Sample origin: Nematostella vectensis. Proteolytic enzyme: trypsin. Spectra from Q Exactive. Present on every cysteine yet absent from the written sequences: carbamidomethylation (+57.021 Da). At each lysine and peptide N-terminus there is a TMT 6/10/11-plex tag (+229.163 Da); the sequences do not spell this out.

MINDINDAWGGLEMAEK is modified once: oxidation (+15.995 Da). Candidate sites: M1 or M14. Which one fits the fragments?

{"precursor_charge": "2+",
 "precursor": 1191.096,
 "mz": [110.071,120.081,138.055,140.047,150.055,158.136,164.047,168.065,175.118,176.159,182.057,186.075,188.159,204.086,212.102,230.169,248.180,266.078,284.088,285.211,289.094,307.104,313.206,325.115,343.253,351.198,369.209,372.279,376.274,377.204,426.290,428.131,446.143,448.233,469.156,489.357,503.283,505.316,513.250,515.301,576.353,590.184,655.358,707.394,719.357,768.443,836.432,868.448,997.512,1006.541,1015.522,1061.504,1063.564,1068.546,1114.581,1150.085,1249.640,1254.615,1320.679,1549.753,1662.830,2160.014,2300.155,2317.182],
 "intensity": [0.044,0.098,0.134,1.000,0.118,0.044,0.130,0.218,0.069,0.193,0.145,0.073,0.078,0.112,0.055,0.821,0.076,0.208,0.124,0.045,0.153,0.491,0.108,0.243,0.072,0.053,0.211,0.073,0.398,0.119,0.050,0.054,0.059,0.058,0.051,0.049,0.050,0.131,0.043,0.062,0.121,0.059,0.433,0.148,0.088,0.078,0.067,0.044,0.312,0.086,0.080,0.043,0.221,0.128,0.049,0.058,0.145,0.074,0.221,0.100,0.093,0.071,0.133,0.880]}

Result: site M1, M(ox)INDINDAWGGLEMAEK. The evidence from y4 at 707.394, y8 at 1063.564 and y10 at 1320.679 fits M1 and not M14.

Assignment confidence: confident
Peak labels: 230.169 cleaved tag, 655.358 b4-CH4SO, 376.274 y1, 997.512 b7-CH4SO, 1063.564 y8, 1320.679 y10, 707.394 y4, 1249.640 y9, 505.316 y2, 1068.546 b8-CH4SO, 576.353 y3, 377.204 b1, 1549.753 y12, 1662.830 y13, 719.357 b4, 1006.541 y7, 768.443 b5-CH4SO, 836.432 y5, 426.290 b2-CH4SO, 1061.504 b7